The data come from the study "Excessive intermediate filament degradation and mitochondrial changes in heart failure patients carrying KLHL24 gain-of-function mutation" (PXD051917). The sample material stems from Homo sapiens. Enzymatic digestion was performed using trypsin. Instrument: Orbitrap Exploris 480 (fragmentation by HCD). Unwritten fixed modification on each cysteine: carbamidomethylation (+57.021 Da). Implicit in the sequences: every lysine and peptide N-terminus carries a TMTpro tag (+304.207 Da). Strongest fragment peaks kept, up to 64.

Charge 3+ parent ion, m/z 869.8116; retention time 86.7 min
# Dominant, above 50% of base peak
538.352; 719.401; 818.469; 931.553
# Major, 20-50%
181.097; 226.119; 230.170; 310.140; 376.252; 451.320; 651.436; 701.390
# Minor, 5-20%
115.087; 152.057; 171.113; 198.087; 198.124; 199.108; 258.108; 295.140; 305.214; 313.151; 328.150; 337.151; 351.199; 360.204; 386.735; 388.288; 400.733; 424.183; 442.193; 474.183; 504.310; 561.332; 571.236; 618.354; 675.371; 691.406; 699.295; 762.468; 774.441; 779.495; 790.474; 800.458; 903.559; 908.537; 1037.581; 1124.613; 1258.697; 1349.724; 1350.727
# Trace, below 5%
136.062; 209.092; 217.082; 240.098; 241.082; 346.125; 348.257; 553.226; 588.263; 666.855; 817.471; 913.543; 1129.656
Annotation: 451.32 (y1); 538.35 (y2); 651.44 (y3); 779.50 (y4); 908.54 (y5); 1037.58 (y6); 1124.61 (y7); 1349.72 (y9); 675.37 (y9 2+); 376.25 (b1); 504.31 (b2); 561.33 (b3); 618.35 (b4); 719.40 (b5); 818.47 (b6); 931.55 (b7); 1129.66 (b9); 1258.70 (b10); 762.47 (y4-NH3); 666.86 (y9-NH3 2+); 701.39 (b5-H2O); 800.46 (b6-H2O); 913.54 (b7-H2O); 348.26 (a1); 691.41 (a5); 790.47 (a6); 903.56 (a7); 171.11 (internal PT-CO); 181.10 (internal PT-H2O); 198.12 (internal PQ-CO); 199.11 (internal PT); 217.08 (internal SE); 226.12 (internal PQ); 240.10 (internal EQ-H2O); 258.11 (internal EQ); 295.14 (internal PQS-H2O); 310.14 (internal PTE-H2O); 313.15 (internal PQS); 328.15 (internal PTE); 346.13 (internal SEE); 442.19 (internal EPQS); 474.18 (internal QSEE); 571.24 (internal PQSEE); 699.30 (internal PQSEEQ); 305.21 (whole tag); 1350.73 (y9 13C)
Candidate sequences:
* AQGGTVLPTEPQSEEQLSK (very strong)
Elemental formula: C100[13C]14H189N25[15N]4O39
Precursor error: +3.1 ppm
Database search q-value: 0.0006
Measured neutral mass: 2606.413 Da